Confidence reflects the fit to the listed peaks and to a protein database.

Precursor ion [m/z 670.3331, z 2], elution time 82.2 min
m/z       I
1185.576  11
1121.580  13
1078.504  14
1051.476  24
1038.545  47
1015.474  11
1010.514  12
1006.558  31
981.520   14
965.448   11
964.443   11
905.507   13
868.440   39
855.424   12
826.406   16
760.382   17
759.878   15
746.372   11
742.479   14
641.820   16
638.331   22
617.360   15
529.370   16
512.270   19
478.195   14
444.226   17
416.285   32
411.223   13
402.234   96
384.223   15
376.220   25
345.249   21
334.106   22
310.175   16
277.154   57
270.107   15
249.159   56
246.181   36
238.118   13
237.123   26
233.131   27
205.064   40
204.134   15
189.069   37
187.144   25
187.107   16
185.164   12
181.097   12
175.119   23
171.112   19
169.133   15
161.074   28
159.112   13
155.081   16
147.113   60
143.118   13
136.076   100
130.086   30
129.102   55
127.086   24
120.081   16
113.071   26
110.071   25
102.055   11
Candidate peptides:
1. GPM[+15.9949]GINELTTYK, 0.99
Mods: oxidation on M3
Chemical formula: C58H94N14O20S
Mass error: +2.0 ppm
Bond coverage: 9 of 11
Stretches of unproven order: N6-L8
Peak assignments: y1 147.113; y2 310.175; y3 411.223; y4 512.270; y7 868.440; y8 981.520; y9 1038.545; y10 1185.576; y11++ 641.820; b2 155.081; y1-H2O 129.102; y1-NH3 130.086; y10-CH4SO 1121.580; b3-CH4SO 238.118; a2 127.086; precursor-CH4SO++ 638.331; immonium E 102.055; immonium Y 136.076

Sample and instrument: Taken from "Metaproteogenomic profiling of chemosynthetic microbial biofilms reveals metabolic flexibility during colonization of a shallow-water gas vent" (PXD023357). The sample: organism: microbial mat metagenome (Epsilon- and Gammaproteobacteria); material: filamentous microbial biofilm; setting: shallow-water marine gas vent, about 3 m depth; extract: total protein, Laemmli buffer and urea, in-gel trypsin digest; method: label-free nanoLC-MS/MS, C18, Q Exactive HF, data-dependent acquisition. Proteins were subjected to digestion with trypsin.